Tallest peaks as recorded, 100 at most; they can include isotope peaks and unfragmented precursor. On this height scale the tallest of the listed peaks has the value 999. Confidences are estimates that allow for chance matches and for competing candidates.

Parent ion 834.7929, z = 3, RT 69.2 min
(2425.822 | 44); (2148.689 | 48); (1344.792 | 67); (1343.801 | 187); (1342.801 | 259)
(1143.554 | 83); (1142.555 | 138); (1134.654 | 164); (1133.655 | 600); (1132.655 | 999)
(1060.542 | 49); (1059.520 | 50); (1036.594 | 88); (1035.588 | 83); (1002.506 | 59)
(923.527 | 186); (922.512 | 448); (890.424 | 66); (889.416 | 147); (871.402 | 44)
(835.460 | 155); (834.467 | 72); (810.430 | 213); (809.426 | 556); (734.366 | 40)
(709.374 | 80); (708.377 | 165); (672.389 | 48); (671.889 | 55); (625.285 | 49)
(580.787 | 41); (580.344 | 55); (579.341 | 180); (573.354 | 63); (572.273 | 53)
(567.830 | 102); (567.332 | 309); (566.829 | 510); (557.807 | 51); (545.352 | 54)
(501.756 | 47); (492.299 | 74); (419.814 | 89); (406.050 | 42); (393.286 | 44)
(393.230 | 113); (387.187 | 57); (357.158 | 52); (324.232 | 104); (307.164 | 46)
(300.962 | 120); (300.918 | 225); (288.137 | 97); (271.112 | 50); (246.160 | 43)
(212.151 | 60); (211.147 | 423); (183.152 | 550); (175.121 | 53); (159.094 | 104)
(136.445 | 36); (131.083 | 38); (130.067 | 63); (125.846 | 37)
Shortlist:
#1 WTSQSALDLGTPLPLITESVFAR (prob. 0.99)
Elemental formula: C114H180N28O35
Calculated monoisotopic mass: 2501.3166 Da
Precursor error: +16.1 ppm
Explained intensity: 76%
Bond coverage: 14 of 22
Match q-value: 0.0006
Neutral mass: 2501.357 Da
Ion assignments:
| m/z | ion |
|---|---|
| 159.094 | Imm-W |
| 175.121 | y(1) |
| 183.152 | internal PL-28 |
| 211.147 | internal PL |
| 212.151 | internal PL+i |
| 246.160 | y(2) |
| 288.137 | b(2) |
| 324.232 | internal LPL |
| 357.158 | b(3)-18 |
| 393.230 | y(3) |
| 492.299 | y(4) |
| 566.829 | y(10)^2 |
| 567.332 | y(10)^2+i |
| 567.830 | y(10)^2+2i |
| 708.377 | y(6) |
| 709.374 | y(6)+i |
| 809.426 | y(7) |
| 810.430 | y(7)+i |
| 871.402 | b(8)-18 |
| 889.416 | b(8) |
| 890.424 | b(8)+i |
| 922.512 | y(8) |
| 1002.506 | b(9) |
| 1035.588 | y(9) |
| 1036.594 | y(9)+i |
| 1059.520 | b(10) |
| 1132.655 | y(10) |
| 1133.655 | y(10)+i |
| 1134.654 | y(10)+2i |
| 1142.555 | b(11)-18 |
| 1143.554 | b(11)-18+i |
| 1342.801 | y(12) |
| 1343.801 | y(12)+i |

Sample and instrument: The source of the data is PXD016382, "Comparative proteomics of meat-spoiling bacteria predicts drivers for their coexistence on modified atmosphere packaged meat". Recorded for this sample: material: bacterial cells; medium: meat simulation medium; time: exponential growth phase. Peptides were generated by digestion with trypsin. Acquisition details: instrument Q Exactive HF-X, fragmentation HCD.